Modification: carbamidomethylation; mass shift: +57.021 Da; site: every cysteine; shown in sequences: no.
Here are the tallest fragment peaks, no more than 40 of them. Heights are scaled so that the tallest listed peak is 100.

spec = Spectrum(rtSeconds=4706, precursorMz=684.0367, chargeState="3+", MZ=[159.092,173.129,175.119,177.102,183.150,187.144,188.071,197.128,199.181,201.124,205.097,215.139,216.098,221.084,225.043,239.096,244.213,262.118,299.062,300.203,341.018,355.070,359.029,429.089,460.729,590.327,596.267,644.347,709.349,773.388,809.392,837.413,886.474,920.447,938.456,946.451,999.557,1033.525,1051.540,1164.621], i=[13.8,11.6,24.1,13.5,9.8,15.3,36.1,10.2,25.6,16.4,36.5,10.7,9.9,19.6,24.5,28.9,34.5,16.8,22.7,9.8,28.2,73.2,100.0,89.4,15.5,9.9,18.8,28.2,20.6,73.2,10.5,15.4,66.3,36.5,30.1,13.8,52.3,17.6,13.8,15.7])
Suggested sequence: SLEHELQTILIENQNLR, very strong, 99%
Calculated monoisotopic mass: 2049.0855 Da | Mass error: +1.4 ppm | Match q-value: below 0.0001 | Precursor neutral mass: 2049.088 Da
Peak assignments:
173.129	a2
175.119	y1
187.144	internal-TI-CO
197.128	internal-TI-H2O
201.124	b2
215.139	internal-TI
460.729	b8-H2O 2+
596.267	b5
644.347	y5
709.349	b6
773.388	y6
837.413	b7
886.474	y7
920.447	b8-H2O
938.456	b8
999.557	y8
1033.525	b9-H2O
1051.540	b9
1164.621	b10

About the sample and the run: Material from Entamoeba histolytica HM-1:IMSS was analysed. The sample: strain: HM-1:IMSS; material: trophozoites; genotype: HA-EhRacM overexpression; treatment: DSP crosslinking; medium: BIS medium; extract: anti-HA co-immunoprecipitation eluate. The digest was prepared with trypsin. The instrument in this experiment was Orbitrap Fusion Lumos.